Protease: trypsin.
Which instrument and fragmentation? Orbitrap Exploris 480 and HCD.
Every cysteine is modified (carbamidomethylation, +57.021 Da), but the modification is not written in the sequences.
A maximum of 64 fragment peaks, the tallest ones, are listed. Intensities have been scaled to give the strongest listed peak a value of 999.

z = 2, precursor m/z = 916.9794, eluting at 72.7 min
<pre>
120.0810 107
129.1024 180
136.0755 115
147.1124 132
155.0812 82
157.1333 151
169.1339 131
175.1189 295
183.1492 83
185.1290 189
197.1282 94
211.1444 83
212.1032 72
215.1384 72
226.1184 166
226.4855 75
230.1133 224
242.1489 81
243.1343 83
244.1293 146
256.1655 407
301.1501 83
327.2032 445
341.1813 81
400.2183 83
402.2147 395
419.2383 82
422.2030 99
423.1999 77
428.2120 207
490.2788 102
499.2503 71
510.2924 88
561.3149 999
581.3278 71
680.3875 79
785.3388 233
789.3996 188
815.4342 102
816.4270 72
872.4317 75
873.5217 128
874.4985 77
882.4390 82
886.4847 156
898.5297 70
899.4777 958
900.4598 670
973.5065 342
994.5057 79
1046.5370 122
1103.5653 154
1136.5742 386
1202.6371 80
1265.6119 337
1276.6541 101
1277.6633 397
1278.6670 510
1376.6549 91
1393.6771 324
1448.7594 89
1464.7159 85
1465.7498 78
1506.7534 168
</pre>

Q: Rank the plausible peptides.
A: {"AIAALQEYSANEANVIR": 0.99}

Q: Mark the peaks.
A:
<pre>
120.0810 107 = ?
129.1024 180 = ?
136.0755 115 = immonium Y
147.1124 132 = ?
155.0812 82 = ?
157.1333 151 = a2
169.1339 131 = ?
175.1189 295 = y1
183.1492 83 = ?
185.1290 189 = b2
197.1282 94 = ?
211.1444 83 = ?
212.1032 72 = ?
215.1384 72 = ?
226.1184 166 = ?
226.4855 75 = ?
230.1133 224 = ?
242.1489 81 = ?
243.1343 83 = ?
244.1293 146 = ?
256.1655 407 = b3
301.1501 83 = ?
327.2032 445 = b4
341.1813 81 = ?
400.2183 83 = ?
402.2147 395 = ?
419.2383 82 = ?
422.2030 99 = ?
423.1999 77 = ?
428.2120 207 = ?
490.2788 102 = ?
499.2503 71 = ?
510.2924 88 = ?
561.3149 999 = ?
581.3278 71 = ?
680.3875 79 = ?
785.3388 233 = ?
789.3996 188 = y14^2+
815.4342 102 = y7
816.4270 72 = ?
872.4317 75 = ?
873.5217 128 = ?
874.4985 77 = ?
882.4390 82 = ?
886.4847 156 = ?
898.5297 70 = ?
899.4777 958 = ?
900.4598 670 = ?
973.5065 342 = y9
994.5057 79 = ?
1046.5370 122 = ?
1103.5653 154 = ?
1136.5742 386 = y10
1202.6371 80 = ?
1265.6119 337 = y11
1276.6541 101 = ?
1277.6633 397 = ?
1278.6670 510 = ?
1376.6549 91 = y12-17
1393.6771 324 = y12
1448.7594 89 = ?
1464.7159 85 = ?
1465.7498 78 = ?
1506.7534 168 = y13
</pre>

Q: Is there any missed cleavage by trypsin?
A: Missed sites: 0.